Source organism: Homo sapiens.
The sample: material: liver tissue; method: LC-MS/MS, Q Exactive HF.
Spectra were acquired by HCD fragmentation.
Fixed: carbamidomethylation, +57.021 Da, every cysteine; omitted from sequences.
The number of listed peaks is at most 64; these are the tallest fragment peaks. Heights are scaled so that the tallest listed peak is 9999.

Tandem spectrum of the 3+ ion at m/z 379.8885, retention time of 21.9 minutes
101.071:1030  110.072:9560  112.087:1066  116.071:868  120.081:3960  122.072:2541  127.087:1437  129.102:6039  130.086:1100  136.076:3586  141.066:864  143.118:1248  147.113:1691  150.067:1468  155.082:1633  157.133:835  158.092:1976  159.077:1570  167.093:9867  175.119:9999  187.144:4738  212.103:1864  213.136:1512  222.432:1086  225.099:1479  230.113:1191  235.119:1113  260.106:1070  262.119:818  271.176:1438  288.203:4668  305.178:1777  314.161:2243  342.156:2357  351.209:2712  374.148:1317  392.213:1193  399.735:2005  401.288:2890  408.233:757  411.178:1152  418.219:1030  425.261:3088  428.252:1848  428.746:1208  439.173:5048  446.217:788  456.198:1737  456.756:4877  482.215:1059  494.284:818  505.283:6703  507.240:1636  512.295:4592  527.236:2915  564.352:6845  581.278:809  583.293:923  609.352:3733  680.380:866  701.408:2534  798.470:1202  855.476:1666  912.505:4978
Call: KPGGPHYILR [very high]
Modified residues: none
Monoisotopic mass: 1136.6455 Da
Error: -1.6 ppm
Intensity explained: 45%
Observed mass: 1136.644 Da
Order taken from the database: none
What each peak is: 110.072 -> imm(H), 112.087 -> imm(R-NH3), 127.087 -> internal PG-CO, 136.076 -> imm(Y), 155.082 -> internal PG, 158.092 -> y1-NH3, 175.119 -> y1, 212.103 -> internal PGG, 235.119 -> internal PH, 271.176 -> y2-NH3, 288.203 -> y2, 351.209 -> y5++, 399.735 -> y6++, 401.288 -> y3, 446.217 -> internal PGGPH, 456.756 -> y8++, 505.283 -> y9++, 564.352 -> y4, 701.408 -> y5, 798.470 -> y6, 912.505 -> y8